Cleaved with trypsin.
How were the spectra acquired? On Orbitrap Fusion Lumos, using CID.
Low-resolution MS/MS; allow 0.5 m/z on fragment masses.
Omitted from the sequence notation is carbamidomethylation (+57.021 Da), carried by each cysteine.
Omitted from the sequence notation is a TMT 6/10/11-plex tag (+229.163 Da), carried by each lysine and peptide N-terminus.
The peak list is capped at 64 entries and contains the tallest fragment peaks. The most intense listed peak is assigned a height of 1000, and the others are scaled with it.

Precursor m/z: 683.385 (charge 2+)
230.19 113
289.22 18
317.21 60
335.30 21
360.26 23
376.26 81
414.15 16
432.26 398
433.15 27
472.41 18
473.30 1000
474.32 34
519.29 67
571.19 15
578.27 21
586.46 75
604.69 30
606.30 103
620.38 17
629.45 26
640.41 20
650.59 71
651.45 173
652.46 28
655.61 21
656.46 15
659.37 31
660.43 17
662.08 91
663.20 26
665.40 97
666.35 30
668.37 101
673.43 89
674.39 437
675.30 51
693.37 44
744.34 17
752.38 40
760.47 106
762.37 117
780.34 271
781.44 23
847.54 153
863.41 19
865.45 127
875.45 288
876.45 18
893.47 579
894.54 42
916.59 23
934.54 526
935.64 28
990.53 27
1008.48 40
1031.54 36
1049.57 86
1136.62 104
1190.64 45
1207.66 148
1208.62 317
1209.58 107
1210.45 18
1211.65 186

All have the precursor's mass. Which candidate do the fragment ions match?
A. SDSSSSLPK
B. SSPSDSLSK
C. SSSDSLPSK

The answer is A.

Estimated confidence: high
What each peak is:
- 473.30: y2+
- 893.47: b7+
- 934.54: y7+
- 674.39: prec-H2O++
- 432.26: b2+
- 875.45: b7-H2O+
- 780.34: b6+
- 847.54: y6+
- 865.45: a7+
- 762.37: b6-H2O+
- 760.47: y5+
- 606.30: b4+
- 673.43: y4+
- 1049.57: y8+
- 376.26: y1+
- 586.46: y3+
- 519.29: b3+
- 317.21: b1+
- 693.37: b5+
- 894.54: b7+ isotope
- 752.38: a6+
- 1031.54: y8-H2O+
- 474.32: y2+ isotope
- 935.64: y7+ isotope
- 990.53: b8+
- 433.15: b2+ isotope
- 781.44: b6+ isotope
- 916.59: y7-H2O+
- 578.27: a4+
- 289.22: a1+